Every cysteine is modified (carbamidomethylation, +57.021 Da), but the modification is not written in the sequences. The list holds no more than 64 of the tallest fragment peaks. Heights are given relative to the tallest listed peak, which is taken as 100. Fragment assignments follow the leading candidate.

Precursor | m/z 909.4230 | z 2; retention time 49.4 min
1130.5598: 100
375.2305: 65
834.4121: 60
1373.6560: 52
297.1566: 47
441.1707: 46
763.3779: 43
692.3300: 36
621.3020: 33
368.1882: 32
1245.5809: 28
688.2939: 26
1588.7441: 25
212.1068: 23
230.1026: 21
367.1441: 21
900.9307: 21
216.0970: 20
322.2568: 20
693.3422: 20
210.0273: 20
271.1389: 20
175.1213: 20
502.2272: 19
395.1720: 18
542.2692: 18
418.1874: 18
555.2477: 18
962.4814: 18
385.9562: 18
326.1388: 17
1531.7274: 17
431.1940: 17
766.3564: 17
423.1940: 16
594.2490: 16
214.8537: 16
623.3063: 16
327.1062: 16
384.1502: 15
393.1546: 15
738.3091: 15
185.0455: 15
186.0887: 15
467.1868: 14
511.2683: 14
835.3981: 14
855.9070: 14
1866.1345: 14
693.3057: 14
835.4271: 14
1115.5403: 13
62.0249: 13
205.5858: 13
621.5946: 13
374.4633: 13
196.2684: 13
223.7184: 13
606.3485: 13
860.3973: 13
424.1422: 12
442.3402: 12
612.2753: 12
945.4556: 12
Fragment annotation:
m/z 175.1213: y1
m/z 186.0887: internal QG
m/z 212.1068: b2-18
m/z 216.0970: internal GGT
m/z 271.1389: internal AQA
m/z 297.1566: internal PAQ
m/z 375.2305: y3
m/z 431.1940: internal AMDL
m/z 502.2272: b6
m/z 555.2477: b7-18
m/z 621.3020: y5
m/z 623.3063: y12^2
m/z 688.2939: b8
m/z 692.3300: y6
m/z 763.3779: y7
m/z 766.3564: y16^2
m/z 834.4121: y8
m/z 945.4556: y9-17
m/z 962.4814: y9
m/z 1130.5598: y11
m/z 1245.5809: y12
m/z 1373.6560: y14
m/z 1531.7274: y16
m/z 1588.7441: y17
First choice: TQGGTGADPAQAAAMDLSR 99%
Mods: none; Chemical formula: C72H120N24O29S; Calculated mass: 1816.8374 Da; Precursor mass error: -3.3 ppm; Bonds covered: 13 of 18; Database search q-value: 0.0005; Taxon: Chlamydomonas reinhardtii

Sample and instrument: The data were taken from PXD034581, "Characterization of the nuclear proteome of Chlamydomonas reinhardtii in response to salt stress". Source species: Chlamydomonas reinhardtii. The sample: strain: CC-503 cw92 mt+; material: cells; extract: nuclear proteins; medium: TAP medium; time: 24 h. Proteins were subjected to digestion with trypsin. Source instrument: maXis.